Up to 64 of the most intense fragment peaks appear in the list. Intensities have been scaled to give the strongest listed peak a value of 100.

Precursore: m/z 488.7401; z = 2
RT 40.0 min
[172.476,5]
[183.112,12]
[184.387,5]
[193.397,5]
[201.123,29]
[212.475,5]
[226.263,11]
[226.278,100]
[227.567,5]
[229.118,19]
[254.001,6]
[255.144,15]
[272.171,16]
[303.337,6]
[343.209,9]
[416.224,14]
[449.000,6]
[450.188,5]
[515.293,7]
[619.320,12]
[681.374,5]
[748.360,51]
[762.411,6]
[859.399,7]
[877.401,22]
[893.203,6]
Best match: VEEEFAPR - secure, 99%
Molecular formula: C43H65N11O15
Cleavages seen: 5 of 7
Taxon: Chlamydomonas reinhardtii
Annotation:
[172.476,5] = n/a
[183.112,12] = n/a
[184.387,5] = n/a
[193.397,5] = n/a
[201.123,29] = a2
[212.475,5] = n/a
[226.263,11] = n/a
[226.278,100] = n/a
[227.567,5] = n/a
[229.118,19] = b2
[254.001,6] = n/a
[255.144,15] = y2-NH3
[272.171,16] = y2
[303.337,6] = n/a
[343.209,9] = y3
[416.224,14] = n/a
[449.000,6] = n/a
[450.188,5] = n/a
[515.293,7] = n/a
[619.320,12] = y5
[681.374,5] = n/a
[748.360,51] = y6
[762.411,6] = n/a
[859.399,7] = y7-H2O
[877.401,22] = y7
[893.203,6] = n/a

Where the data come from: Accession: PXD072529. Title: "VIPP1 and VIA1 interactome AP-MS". The study covers Synechocystis sp. PCC 6803 and Chlamydomonas reinhardtii. Sample details: extract: co-immunoprecipitation eluate, in-gel trypsin digest. Proteins were cut into peptides with trypsin. For these spectra the fragmentation method was HCD.